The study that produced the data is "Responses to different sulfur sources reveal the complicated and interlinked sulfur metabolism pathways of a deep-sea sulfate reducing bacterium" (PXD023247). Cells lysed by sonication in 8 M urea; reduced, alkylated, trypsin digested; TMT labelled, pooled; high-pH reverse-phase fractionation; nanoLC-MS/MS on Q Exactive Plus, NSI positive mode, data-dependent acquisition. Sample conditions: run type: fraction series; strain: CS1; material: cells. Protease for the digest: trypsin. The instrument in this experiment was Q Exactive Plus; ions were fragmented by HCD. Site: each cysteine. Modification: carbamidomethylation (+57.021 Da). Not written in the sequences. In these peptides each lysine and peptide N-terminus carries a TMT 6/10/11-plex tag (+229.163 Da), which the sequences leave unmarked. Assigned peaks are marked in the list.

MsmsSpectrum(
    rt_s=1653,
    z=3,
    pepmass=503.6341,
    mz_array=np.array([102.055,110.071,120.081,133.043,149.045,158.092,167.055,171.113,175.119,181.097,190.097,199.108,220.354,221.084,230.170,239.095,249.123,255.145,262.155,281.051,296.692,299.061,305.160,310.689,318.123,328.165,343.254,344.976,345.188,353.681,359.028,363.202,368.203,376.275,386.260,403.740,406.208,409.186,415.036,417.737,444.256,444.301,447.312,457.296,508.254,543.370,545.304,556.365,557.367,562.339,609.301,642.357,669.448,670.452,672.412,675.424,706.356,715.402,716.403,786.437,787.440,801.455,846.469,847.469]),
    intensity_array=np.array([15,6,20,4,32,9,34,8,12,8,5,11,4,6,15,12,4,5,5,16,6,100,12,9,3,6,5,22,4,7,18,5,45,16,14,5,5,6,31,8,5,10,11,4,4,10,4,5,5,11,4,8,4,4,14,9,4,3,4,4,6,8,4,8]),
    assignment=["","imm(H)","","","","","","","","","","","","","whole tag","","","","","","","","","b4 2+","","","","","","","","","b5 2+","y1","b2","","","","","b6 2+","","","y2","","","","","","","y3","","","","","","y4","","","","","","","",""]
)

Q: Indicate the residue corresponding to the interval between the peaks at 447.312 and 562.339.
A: With a residue mass of 115.027, asparagine (N) with deamidation matches the gap of 115.027.

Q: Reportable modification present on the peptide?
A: Yes, modified as follows: deamidation on N8.

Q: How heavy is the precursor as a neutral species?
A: The m/z less the proton mass (1.00728), all multiplied by 3, is 1507.880 Da.

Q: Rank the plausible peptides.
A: GVPHDVLN(deam)AK
Estimated probability: 0.99

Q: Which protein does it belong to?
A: Protein translocase subunit SecA (secA, A0A6P1ZP92), residues 455 to 464.